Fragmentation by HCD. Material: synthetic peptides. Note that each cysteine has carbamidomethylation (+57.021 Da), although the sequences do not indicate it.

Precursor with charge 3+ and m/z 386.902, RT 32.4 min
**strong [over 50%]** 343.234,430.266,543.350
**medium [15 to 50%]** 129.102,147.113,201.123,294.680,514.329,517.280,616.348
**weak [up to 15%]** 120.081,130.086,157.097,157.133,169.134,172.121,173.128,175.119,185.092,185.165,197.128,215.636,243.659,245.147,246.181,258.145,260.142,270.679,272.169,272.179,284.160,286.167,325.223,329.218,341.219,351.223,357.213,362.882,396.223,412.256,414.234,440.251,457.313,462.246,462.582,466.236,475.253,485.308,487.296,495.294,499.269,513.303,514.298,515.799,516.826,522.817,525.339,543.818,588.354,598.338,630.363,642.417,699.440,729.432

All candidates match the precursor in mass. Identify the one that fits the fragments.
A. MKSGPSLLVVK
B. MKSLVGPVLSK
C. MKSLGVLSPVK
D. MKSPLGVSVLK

C - MKSLGVLSPVK. Matched b and y fragment ions: 5 for A, 7 for B, 15 for C and 3 for D.

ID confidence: confident, 99%
Assignments: 129.102 (y1-H2O), 130.086 (y1-NH3), 147.113 (y1), 157.097 (int. GV), 169.134 (int. PV-CO), 172.121 (y3^2), 173.128 (int. SL-CO), 185.092 (int. SP), 197.128 (int. PV), 201.123 (int. SL), 215.636 (y4^2), 246.181 (y2), 258.145 (int. SLG), 260.142 (b2), 272.179 (y5^2), 284.160 (int. SPV), 325.223 (y3-H2O), 329.218 (int. KSL), 341.219 (y7-H2O^2), 343.234 (y3), 357.213 (int. SLGV), 412.256 (y4-H2O), 430.266 (y4), 499.269 (b5-H2O), 514.329 (y10^2), 517.280 (b5), 525.339 (y5-H2O), 543.350 (y5), 588.354 (a6), 598.338 (b6-H2O), 616.348 (b6), 642.417 (y6), 699.440 (y7), 729.432 (b7)